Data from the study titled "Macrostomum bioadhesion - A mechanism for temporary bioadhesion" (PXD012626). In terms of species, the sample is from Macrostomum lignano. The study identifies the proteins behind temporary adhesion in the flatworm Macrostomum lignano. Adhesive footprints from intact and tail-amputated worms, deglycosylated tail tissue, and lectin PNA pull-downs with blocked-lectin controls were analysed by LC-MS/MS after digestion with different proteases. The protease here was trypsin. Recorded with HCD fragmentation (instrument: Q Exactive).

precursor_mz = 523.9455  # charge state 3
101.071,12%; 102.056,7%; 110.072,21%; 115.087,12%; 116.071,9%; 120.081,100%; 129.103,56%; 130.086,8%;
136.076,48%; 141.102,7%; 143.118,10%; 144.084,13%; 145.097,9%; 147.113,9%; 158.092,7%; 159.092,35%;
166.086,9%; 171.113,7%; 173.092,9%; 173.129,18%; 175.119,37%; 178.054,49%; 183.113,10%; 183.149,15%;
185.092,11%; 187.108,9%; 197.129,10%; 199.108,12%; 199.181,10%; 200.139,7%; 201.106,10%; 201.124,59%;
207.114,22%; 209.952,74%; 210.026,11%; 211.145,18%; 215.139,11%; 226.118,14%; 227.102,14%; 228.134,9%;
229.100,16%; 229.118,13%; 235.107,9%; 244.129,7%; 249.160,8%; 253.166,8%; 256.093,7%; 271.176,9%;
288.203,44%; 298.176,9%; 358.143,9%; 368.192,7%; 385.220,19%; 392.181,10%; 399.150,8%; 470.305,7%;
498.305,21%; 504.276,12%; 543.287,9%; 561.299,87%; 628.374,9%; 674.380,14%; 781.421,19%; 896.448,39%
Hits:
- DIRLPEGDIGSEIR, confident, 99%
Monoisotopic mass: 1568.8158 Da | Mass error: -0.7 ppm | Intensity explained: 35% | Backbone bonds with an ion: 9 of 13 | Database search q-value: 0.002 | Protein: Eukaryotic translation initiation factor 5A (A0A1I8HX51) | Neutral mass: 1568.815 Da
Assignments:
101.071,12% "unassigned"; 102.056,7% "Imm-E"; 110.072,21% "unassigned"; 115.087,12% "unassigned"; 116.071,9% "unassigned"; 120.081,100% "unassigned"; 129.103,56% "unassigned"; 130.086,8% "unassigned";
136.076,48% "unassigned"; 141.102,7% "unassigned"; 143.118,10% "unassigned"; 144.084,13% "unassigned"; 145.097,9% "unassigned"; 147.113,9% "unassigned"; 158.092,7% "y1-NH3"; 159.092,35% "unassigned";
166.086,9% "unassigned"; 171.113,7% "unassigned"; 173.092,9% "unassigned"; 173.129,18% "unassigned"; 175.119,37% "y1"; 178.054,49% "unassigned"; 183.113,10% "unassigned"; 183.149,15% "unassigned";
185.092,11% "unassigned"; 187.108,9% "unassigned"; 197.129,10% "unassigned"; 199.108,12% "unassigned"; 199.181,10% "unassigned"; 200.139,7% "unassigned"; 201.106,10% "unassigned"; 201.124,59% "a2";
207.114,22% "unassigned"; 209.952,74% "unassigned"; 210.026,11% "unassigned"; 211.145,18% "unassigned"; 215.139,11% "unassigned"; 226.118,14% "unassigned"; 227.102,14% "unassigned"; 228.134,9% "unassigned";
229.100,16% "unassigned"; 229.118,13% "b2"; 235.107,9% "unassigned"; 244.129,7% "y4-NH3++"; 249.160,8% "unassigned"; 253.166,8% "unassigned"; 256.093,7% "unassigned"; 271.176,9% "y2-NH3";
288.203,44% "y2"; 298.176,9% "unassigned"; 358.143,9% "unassigned"; 368.192,7% "b3-NH3"; 385.220,19% "b3"; 392.181,10% "unassigned"; 399.150,8% "int PEGD"; 470.305,7% "a4";
498.305,21% "b4"; 504.276,12% "y4"; 543.287,9% "y5-H2O"; 561.299,87% "y5"; 628.374,9% "unassigned"; 674.380,14% "y6"; 781.421,19% "b7"; 896.448,39% "b8"